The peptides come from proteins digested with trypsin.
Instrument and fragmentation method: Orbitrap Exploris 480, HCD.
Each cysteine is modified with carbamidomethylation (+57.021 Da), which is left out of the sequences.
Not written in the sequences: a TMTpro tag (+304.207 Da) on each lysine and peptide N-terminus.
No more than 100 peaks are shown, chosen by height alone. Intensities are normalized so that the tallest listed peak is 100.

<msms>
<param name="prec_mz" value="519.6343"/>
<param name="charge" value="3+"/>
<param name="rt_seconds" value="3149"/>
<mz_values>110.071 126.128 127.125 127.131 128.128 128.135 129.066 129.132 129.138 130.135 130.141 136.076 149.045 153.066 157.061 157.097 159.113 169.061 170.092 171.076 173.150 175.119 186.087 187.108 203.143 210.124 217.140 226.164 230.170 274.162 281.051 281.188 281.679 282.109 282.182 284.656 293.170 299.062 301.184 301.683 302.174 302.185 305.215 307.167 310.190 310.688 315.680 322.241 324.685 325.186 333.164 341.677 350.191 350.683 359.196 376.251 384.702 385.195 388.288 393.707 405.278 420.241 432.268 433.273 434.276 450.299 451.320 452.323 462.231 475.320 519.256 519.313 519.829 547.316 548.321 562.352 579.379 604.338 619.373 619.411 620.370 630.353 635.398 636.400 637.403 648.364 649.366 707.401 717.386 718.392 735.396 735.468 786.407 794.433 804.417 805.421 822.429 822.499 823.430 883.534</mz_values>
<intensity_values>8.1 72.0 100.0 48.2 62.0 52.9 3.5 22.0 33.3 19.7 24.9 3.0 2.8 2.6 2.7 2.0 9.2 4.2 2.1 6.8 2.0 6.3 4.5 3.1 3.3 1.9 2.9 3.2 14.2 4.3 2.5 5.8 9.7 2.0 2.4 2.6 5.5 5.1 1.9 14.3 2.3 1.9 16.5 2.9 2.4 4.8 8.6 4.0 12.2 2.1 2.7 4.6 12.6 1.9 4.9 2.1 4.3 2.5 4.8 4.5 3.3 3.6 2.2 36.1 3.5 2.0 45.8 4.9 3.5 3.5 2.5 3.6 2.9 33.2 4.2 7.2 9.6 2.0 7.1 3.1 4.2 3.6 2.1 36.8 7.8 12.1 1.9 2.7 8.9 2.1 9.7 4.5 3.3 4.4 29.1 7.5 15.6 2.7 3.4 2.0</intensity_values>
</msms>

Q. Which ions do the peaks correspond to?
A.
451.320 → y1 +K
226.164 → y1 2+
579.379 → y2 +Q
636.400 → y3 +G
735.468 → y4 +V
822.499 → y5 +S
433.273 → b1 +Q
547.316 → b2 +N
648.364 → b3 +T
735.396 → b4 +S
822.429 → b5 +S
562.352 → y2-NH3
281.679 → y2-NH3 2+
619.373 → y3-NH3
310.190 → y3-NH3 2+
630.353 → b3-H2O
717.386 → b4-H2O
804.417 → b5-H2O
405.278 → a1
707.401 → a4
794.433 → a5
157.097 → int(VG)
159.113 → int(SV-CO)
186.087 → int(GQ)
187.108 → int(SV)
305.215 → whole tag
126.128 → tag reporter
127.125 → tag reporter
127.131 → tag reporter
128.128 → tag reporter
128.135 → tag reporter
129.132 → tag reporter
129.138 → tag reporter
130.135 → tag reporter
130.141 → tag reporter
282.182 → y2-NH3 2+ isotope
434.276 → b1 isotope
452.323 → y1 isotope
548.321 → b2 isotope
620.370 → y3-NH3 isotope
637.403 → y3 isotope
649.366 → b3 isotope
718.392 → b4-H2O isotope
805.421 → b5-H2O isotope
823.430 → b5 isotope

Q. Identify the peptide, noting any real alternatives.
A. QNTSSVGQK
Assignment confidence: 99%
Other candidates: none

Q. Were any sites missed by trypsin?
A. None present.

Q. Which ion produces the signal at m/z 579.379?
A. What appears at m/z 579.379 is y2, namely the last 2 residues (QK), charge 1+.

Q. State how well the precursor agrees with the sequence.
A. The deviation from the calculated m/z of 519.6344 is -0.3 ppm.

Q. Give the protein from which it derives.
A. Nesprin-2 (SYNE2, Q8WXH0), residues 2318 to 2326.